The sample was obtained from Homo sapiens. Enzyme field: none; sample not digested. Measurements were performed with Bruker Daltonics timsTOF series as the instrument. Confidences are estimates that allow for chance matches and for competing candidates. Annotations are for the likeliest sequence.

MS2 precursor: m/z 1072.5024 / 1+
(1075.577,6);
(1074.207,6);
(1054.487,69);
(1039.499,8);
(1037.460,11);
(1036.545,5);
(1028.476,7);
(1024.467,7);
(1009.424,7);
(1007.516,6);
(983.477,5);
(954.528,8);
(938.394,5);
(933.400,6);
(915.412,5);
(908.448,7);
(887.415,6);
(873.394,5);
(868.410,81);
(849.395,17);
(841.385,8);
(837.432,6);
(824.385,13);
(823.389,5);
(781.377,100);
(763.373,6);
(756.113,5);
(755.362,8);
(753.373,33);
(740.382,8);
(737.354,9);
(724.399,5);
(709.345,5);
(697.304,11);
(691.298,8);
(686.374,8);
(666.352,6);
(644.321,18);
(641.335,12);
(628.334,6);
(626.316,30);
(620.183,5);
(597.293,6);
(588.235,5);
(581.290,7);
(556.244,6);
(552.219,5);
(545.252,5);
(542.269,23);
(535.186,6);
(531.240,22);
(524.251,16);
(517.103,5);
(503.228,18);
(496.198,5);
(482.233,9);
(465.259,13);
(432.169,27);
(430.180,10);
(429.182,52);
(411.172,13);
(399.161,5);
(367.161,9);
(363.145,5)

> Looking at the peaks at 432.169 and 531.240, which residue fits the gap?
Taking the difference yields 99.071, in agreement with valine (V), residue mass 99.068.

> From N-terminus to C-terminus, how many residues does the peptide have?
It contains 9 residues.

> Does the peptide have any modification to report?
No modification to report.

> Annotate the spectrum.
781.377 is b7; 868.410 is b8; 1054.487 is prec-H2O; 429.182 is y3; 753.373 is a7; 626.316 is b6-H2O; 432.169 is b4; 542.269 is y4; 531.240 is b5; 644.321 is b6; 524.251 is y4-H2O; 411.172 is y3-H2O; 641.335 is y5; 430.180 is y3 isotope; 763.373 is b7-H2O

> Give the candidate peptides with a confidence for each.
TSQDVLHSW
ID confidence: high, 99%

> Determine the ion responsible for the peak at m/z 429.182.
That peak, m/z 429.182, is y3: the last 3 residues (HSW), charge 1+.

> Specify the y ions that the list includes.
y3, y4 and y5.